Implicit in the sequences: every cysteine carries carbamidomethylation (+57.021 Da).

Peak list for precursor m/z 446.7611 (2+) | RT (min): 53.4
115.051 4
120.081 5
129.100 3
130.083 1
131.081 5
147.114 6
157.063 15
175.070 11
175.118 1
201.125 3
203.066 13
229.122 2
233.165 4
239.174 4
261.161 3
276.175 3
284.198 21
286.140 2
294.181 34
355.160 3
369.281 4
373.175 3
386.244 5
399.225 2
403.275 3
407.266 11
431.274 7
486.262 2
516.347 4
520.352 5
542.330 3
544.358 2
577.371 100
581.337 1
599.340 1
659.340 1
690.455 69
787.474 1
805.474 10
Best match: SDIGLLFK, 99%
Mods: none
Mass error: +1.2 ppm
Matched intensity: 81%
Cleavages seen: 7 of 7
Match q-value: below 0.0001
Precursor neutral mass: 891.508 Da
Order taken from the database: none
What each peak is: imm F at 120.08, y1 at 147.11, a2 at 175.07, b2 at 203.07, internal-LF-CO at 233.17, internal-LF at 261.16, internal-IGL at 284.20, internal-DIG at 286.14, y2 at 294.18, b4-H2O at 355.16, b4 at 373.18, internal-DIGL at 399.23, y3 at 407.27, b5 at 486.26, y4 at 520.35, y5 at 577.37, b6-H2O at 581.34, b6 at 599.34, y6 at 690.46, y7-H2O at 787.47, y7 at 805.47

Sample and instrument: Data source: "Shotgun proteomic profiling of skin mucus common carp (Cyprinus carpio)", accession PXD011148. Taxon: Cyprinus carpio. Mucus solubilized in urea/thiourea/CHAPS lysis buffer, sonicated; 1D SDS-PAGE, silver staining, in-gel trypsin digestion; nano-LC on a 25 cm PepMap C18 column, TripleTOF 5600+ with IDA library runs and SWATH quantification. Sample details: material: skin mucus; treatment: Ichthyophthirius multifiliis exposure by cohabitation; time: 9 days post-exposure; group: exposed 9 days. Proteins were subjected to digestion with trypsin. Instrument: TripleTOF 5600.